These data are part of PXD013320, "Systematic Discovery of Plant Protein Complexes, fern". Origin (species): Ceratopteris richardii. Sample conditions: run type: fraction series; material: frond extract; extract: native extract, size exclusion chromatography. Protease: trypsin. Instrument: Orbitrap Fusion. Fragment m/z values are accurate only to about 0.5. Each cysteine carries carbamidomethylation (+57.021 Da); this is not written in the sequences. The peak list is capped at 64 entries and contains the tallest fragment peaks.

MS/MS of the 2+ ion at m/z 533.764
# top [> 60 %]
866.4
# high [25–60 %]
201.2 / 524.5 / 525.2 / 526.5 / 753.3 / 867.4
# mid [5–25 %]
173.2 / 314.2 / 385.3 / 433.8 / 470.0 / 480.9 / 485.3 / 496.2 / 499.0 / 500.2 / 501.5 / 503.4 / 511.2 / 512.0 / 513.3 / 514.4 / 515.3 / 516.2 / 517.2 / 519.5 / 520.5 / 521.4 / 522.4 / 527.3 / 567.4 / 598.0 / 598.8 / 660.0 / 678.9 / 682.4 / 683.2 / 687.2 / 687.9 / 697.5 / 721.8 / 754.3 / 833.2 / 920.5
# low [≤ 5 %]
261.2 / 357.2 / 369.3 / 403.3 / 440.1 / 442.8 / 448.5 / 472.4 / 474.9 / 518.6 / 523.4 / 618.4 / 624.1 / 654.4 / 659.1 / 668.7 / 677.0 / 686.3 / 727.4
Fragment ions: y_4 at 567.4, y_5 +D at 682.4, y_6 +A at 753.3, y_7 +L at 866.4, y_7^2+ at 433.8, b_2 +AE at 201.2, b_3 +L at 314.2, b_4 +A at 385.3, b_5 +D at 500.2, b_6 +W at 686.3, b_8 +FS at 920.5, a_2 at 173.2, a_4 at 357.2, p-H2O^2+ at 524.5, y_5 M+1 at 683.2, y_6 M+1 at 754.3, y_7 M+1 at 867.4
ID: AELADWFSK (confident)
Modifications: none; Elemental formula: C50H71N11O15; Calculated mass: 1065.5131 Da; Intensity explained: 48%; Bonds covered: 6 of 8; Measured neutral mass: 1065.513 Da